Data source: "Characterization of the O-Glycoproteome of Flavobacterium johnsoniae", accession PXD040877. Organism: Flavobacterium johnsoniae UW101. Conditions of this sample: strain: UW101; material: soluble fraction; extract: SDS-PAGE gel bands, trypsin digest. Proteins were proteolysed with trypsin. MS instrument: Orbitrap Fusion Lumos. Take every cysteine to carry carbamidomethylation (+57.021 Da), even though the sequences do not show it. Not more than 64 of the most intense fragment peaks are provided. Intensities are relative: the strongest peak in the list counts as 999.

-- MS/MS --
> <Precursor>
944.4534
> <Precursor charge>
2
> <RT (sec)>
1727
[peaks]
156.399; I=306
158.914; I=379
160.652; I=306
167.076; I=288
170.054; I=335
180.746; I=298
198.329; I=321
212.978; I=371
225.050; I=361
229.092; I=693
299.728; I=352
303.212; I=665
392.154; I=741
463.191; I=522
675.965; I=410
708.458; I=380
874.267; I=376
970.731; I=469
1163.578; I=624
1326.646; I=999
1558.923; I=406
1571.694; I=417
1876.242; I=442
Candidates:
* NNYAVYGFYLQHDKR: high, 90%
Calculated monoisotopic mass: 1886.9064 Da; Mass error: -7.5 ppm; Backbone bonds with an ion: 5 of 14; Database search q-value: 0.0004; Protein: YobI-like P-loop NTPase domain-containing protein (Fjoh_3146, A5FF60); Location: 479-493
Fragment annotation:
- y2+ +KR, 303.212
- y10+, 1326.646
- b2+ +NN, 229.092
- b3+ +Y, 392.154
- b4+ +A, 463.191